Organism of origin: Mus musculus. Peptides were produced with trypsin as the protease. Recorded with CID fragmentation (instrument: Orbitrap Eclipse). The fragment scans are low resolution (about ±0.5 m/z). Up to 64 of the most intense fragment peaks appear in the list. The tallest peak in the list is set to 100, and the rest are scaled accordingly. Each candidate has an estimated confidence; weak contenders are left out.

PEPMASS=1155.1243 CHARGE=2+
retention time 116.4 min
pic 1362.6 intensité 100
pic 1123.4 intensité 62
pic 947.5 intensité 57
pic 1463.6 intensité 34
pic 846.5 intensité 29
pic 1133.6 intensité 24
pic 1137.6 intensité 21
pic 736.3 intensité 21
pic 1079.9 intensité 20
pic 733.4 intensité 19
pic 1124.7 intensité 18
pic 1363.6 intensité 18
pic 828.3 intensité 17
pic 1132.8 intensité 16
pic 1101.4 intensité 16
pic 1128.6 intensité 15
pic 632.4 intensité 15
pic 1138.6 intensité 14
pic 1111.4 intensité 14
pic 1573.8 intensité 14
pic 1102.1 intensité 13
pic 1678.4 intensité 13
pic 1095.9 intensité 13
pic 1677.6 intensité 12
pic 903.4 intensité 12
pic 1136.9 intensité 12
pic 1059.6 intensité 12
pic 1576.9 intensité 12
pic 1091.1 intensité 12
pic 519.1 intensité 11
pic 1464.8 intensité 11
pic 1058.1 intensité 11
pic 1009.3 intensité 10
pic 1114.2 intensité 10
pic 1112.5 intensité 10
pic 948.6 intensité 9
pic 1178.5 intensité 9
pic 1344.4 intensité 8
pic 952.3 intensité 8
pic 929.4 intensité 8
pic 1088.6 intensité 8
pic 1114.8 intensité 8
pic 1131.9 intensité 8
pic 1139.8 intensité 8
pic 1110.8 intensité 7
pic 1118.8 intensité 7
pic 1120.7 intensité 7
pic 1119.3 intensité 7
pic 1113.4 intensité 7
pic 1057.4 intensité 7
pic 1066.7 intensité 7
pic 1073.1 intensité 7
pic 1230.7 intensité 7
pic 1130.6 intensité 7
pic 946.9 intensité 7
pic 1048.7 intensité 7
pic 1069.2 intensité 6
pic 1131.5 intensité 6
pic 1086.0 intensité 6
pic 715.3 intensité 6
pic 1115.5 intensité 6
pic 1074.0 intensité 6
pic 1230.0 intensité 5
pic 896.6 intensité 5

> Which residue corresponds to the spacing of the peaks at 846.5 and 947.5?
The gap amounts to 101.0; the matching residue is threonine (T) at residue mass 101.0.

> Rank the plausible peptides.
1) (+229.16)-STTITLTPSPETDVSLVYR (confidence 0.99)

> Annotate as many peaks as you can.
y6 at 736.3, y8 at 952.3, y10 at 1178.5, y12 at 1362.6, y13 at 1463.6, y17^2+ at 946.9, b3 at 519.1, b4 at 632.4, b5 at 733.4, b6 at 846.5, b7 at 947.5, b13 at 1573.8, b5-18 at 715.3, b7-18 at 929.4, b7 13C at 948.6, y12 13C at 1363.6, y13 13C at 1464.8

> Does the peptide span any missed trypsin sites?
No missed cleavages.

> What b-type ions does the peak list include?
b3, b4, b5, b6, b7 and b13.

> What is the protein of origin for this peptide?
Multiple epidermal growth factor-like domains protein 8 (Megf8, P60882), residues 705 to 723.